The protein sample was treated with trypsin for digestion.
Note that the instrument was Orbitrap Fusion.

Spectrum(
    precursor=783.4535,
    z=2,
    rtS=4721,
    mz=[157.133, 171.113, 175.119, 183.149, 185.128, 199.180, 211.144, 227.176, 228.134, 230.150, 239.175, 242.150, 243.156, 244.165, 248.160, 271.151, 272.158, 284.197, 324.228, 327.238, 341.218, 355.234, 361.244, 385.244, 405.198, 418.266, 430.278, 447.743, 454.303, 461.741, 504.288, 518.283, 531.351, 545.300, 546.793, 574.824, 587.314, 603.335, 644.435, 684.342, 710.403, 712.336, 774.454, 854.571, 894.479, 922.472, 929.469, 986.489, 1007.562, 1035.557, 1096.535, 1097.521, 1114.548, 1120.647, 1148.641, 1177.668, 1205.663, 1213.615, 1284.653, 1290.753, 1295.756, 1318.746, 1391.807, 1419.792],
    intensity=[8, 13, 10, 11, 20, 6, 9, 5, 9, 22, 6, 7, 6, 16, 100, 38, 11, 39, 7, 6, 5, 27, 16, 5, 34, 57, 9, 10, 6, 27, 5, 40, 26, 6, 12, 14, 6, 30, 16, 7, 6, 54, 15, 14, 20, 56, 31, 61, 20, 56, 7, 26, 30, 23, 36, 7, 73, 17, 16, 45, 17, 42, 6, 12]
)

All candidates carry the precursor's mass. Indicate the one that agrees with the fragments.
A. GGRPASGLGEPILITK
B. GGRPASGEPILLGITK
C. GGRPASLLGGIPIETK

Candidate B.

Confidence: 99%
Ions assigned: 171.113 is int(LG) | 183.149 is int(PI-CO) | 199.180 is int(IL-CO) | 211.144 is int(PI) | 227.176 is int(IL) | 230.150 is y2-H2O+ | 243.156 is a3+ | 248.160 is y2+ | 271.151 is b3+ | 272.158 is int(GIT) | 324.228 is int(PIL) | 361.244 is y3+ | 385.244 is int(LGIT) | 405.198 is b9++ | 418.266 is y4+ | 461.741 is b10++ | 518.283 is b11++ | 531.351 is y5+ | 574.824 is b12++ | 603.335 is b13++ | 644.435 is y6+ | 684.342 is a8+ | 710.403 is b15++ | 712.336 is b8+ | 774.454 is precursor-H2O++ | 854.571 is y8+ | 894.479 is a10+ | 922.472 is b10+ | 1007.562 is a11+ | 1035.557 is b11+ | 1120.647 is a12+ | 1148.641 is b12+ | 1177.668 is a13+ | 1205.663 is b13+ | 1290.753 is a14+ | 1295.756 is y13+ | 1318.746 is b14+ | 1391.807 is a15+ | 1419.792 is b15+
Further peaks fit a co-eluting peptide: ALVAVQGPSAEDVVGR/2 at m/z 784.42, with 175.119 is y1+ | 185.128 is b2+ | 284.197 is b3+ | 355.234 is b4+ | 430.278 is y4+ | 454.303 is b5+ | 545.300 is y5+ | 929.469 is y9+ | 986.489 is y10+ | 1114.548 is y11+ | 1213.615 is y12+ | 1284.653 is y13+